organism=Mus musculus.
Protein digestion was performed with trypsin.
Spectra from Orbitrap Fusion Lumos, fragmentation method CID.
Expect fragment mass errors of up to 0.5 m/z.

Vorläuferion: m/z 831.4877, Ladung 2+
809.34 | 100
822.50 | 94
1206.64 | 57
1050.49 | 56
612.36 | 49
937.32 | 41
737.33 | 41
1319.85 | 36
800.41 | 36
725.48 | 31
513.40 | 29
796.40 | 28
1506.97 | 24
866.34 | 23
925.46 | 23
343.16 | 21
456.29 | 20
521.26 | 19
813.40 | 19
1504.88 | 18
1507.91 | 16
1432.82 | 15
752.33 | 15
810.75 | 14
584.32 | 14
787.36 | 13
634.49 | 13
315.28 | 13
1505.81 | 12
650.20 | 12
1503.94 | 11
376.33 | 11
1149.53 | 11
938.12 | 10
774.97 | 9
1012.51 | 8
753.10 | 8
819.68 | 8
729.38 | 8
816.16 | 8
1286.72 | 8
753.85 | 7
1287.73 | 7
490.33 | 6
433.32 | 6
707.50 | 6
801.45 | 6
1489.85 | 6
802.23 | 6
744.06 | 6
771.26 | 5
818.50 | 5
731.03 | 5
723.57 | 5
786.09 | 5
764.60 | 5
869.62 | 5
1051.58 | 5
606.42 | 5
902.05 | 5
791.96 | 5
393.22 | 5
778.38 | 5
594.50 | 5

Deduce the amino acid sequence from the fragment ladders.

Neutral precursor mass: 1660.961 Da, from m/z 831.4877 at charge 2+.

y ions in order from the C-terminus, measured from water plus a proton (19.018):
y1 376.33: +357.31 = K(+229.16)
y2 433.32: +56.99 = G
y3 490.33: +57.01 = G
y4 650.20: +159.87 = C(+57.02)
y5 737.33: +87.13 = S
y6 866.34: +129.01 = E
y7 937.32: +70.98 = A
y8 1050.49: +113.17 = L/I
y9 1149.53: +99.04 = V
y10 1206.64: +57.11 = G
y11 1319.85: +113.21 = L/I
From the final y ion to the whole peptide (MH+): 342.12 = L/I with the terminal +229.16

b-ion series, N-terminus onward, starting at 1.007 (a proton):
b1 343.16: +342.15 = L/I with the terminal +229.16
b2 456.29: +113.13 = L/I
b3 513.40: +57.11 = G
b4 612.36: +98.96 = V
b5 725.48: +113.12 = L/I
b6 796.40: +70.92 = A
b7 925.46: +129.06 = E
b8 1012.51: +87.05 = S
b? 1286.72: +274.21 = a gap (could be C(+57.02) + N, or H + H, in either order)
Whole peptide (MH+, less water) minus the last b ion: 357.24 = K(+229.16)

Result: (+229.16)-LLGVLAESC(+57.02)GGK(+229.16), 1660.959 Da (calculated). The mass differences alone cannot distinguish L from I.

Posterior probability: 0.99
Peak identities: 315.28 a1; 343.16 b1; 376.33 y1; 433.32 y2; 456.29 b2; 490.33 y3; 513.40 b3; 584.32 a4; 594.50 b4-H2O; 612.36 b4; 650.20 y4; 707.50 b5-H2O; 725.48 b5; 737.33 y5; 778.38 b6-H2O; 796.40 b6; 822.50 prec-H2O(2+); 866.34 y6; 925.46 b7; 937.32 y7; 1012.51 b8; 1050.49 y8; 1051.58 y8+i; 1149.53 y9; 1206.64 y10; 1286.72 b11; 1287.73 b11+i; 1319.85 y11